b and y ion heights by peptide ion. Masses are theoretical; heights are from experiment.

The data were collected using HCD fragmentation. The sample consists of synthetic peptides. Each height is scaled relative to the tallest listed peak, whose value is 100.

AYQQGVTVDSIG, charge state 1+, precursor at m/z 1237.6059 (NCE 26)
189.123 1 y2
235.108 9 b2
363.166 28 b3
490.251 2 y5
491.225 28 b4
548.246 46 b5
591.298 10 y6
647.315 100 b6
690.367 3 y7
747.388 6 y8
748.362 51 b7
847.431 41 b8
875.447 17 y9
962.458 24 b9
1003.505 12 y10
1049.490 19 b10
1162.574 10 b11

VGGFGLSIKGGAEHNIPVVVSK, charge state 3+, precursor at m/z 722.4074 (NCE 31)
147.113 30 y1
157.097 20 b2
214.119 33 b3
234.145 70 y2
333.213 28 y3
361.187 6 b4
418.208 8 b5
432.282 14 y4
496.798 26 y9++
531.293 12 b6
561.319 4 y10++
618.325 5 b7
625.349 5 y12++
628.403 100 y6
653.859 22 y13++
655.846 28 b14++
712.868 74 b15++
717.907 34 y14++
741.487 16 y7
769.410 60 b16++
774.449 15 y15++
817.965 61 y16++
855.530 25 y8
867.470 31 b18++
874.507 18 y17++
903.018 58 y18++
917.005 23 b19++
966.539 10 b20++
976.552 7 y19++
992.589 7 y9
1005.063 10 y20++
1033.573 26 y21++
1173.626 13 b13
1306.711 8 y13
1537.812 5 b16

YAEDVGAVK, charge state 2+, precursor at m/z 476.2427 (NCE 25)
147.113 5 y1
235.108 52 b2
237.158 1 y5++
246.181 4 y2
317.218 2 y3
359.193 1 y7++
364.150 5 b3
374.240 11 y4
394.711 1 y8++
473.308 14 y5
479.177 3 b4
578.246 1 b5
588.335 22 y6
635.267 1 b6
706.304 1 b7
717.378 100 y7
788.415 54 y8
805.373 1 b8

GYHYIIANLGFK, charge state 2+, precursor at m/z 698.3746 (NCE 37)
147.113 34 y1
294.181 22 y2
351.203 36 y3
358.151 100 b3
464.287 27 y4
521.214 28 b4
578.330 18 y5
588.332 6 y10++
634.298 17 b5
649.367 26 y6
747.382 7 b6
762.451 26 y7
818.420 6 b7
875.535 28 y8
932.462 7 b8
1038.598 20 y9
1102.568 1 b10

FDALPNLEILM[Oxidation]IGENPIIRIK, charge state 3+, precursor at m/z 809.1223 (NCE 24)
147.113 1 y1
260.197 1 y2
263.103 18 b2
334.140 61 b3
370.263 1 y6++
416.298 1 y3
427.285 1 y7++
447.224 12 b4
529.382 1 y4
544.277 1 b5
642.466 1 y5
650.376 1 y11++
706.918 1 y12++
739.519 1 y6
763.460 1 y13++
771.404 1 b7
827.982 2 y14++
853.562 1 y7
884.524 2 y15++
941.545 3 y16++
990.072 100 y17++
1039.626 1 y9
1046.614 7 y18++
1082.132 9 y19++
1139.646 3 y20++
1140.127 4 b20++
1152.710 1 y10
1299.745 1 y11
1412.829 1 y12

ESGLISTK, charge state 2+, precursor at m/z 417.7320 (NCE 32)
147.113 38 y1
217.082 3 b2
224.642 1 y4++
248.160 35 y2
274.103 2 b3
281.184 1 y5++
335.193 100 y3
448.277 62 y4
561.361 8 y5
618.382 26 y6
705.414 8 y7